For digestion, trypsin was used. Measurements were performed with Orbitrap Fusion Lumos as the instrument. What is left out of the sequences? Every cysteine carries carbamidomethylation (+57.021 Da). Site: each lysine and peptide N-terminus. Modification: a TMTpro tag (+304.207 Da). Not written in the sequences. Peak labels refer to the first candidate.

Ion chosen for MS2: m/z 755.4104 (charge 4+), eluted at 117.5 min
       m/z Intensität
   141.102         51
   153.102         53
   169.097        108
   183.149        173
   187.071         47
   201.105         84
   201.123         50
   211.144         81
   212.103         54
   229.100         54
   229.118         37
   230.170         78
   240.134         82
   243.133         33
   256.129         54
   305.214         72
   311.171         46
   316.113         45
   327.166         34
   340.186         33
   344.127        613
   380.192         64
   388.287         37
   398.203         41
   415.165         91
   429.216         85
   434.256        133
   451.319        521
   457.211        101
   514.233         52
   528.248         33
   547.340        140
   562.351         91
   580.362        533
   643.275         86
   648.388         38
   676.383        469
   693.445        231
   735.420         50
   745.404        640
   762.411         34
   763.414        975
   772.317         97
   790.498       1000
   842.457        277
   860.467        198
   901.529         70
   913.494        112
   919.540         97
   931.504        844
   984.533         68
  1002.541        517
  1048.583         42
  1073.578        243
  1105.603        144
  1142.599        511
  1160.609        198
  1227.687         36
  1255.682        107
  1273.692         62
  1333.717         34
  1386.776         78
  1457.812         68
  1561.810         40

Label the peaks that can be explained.
790.498 = y4, 763.414 = b4, 931.504 = b6, 745.404 = b4-H2O, 344.127 = internal-PMD, 580.362 = y2, 451.319 = y1, 1002.541 = b7, 1142.599 = b9-H2O, 676.383 = b3, 842.457 = b5-H2O, 1073.578 = b8, 693.445 = y3, 860.467 = b5, 1160.609 = b9, 183.149 = internal-PL-CO, 1105.603 = y7, 547.340 = b2, 434.256 = b1, 913.494 = b6-H2O, 169.097 = internal-PA, 1255.682 = b10-H2O, 457.211 = internal-PMDL, 919.540 = y5, 562.351 = y2-H2O, 415.165 = internal-APMD, 643.275 = internal-PMDLGE, 201.105 = internal-PM-CO, 240.134 = internal-PAA, 211.144 = internal-PL, 1386.776 = b11, 305.214 = cleaved tag, 901.529 = y5-H2O, 984.533 = b7-H2O, 1457.812 = b12, 1273.692 = b10, 256.129 = internal-SPA, 229.100 = internal-PM, 514.233 = internal-PMDLG, 141.102 = internal-PA-CO, 735.420 = a4, 201.123 = internal-SL, 187.071 = internal-GE, 311.171 = internal-PAAA, 316.113 = internal-GEE, 1048.583 = y6, 398.203 = internal-PAAAS, 1561.810 = y11, 648.388 = a3, 229.118 = internal-DL, 327.166 = internal-SPAA, 1333.717 = y9, 243.133 = internal-LE, 340.186 = internal-EPL

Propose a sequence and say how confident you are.
ELESPAAASLLAPMDLGEEPLEK
Reliability: 0.99
Not ruled out: nothing close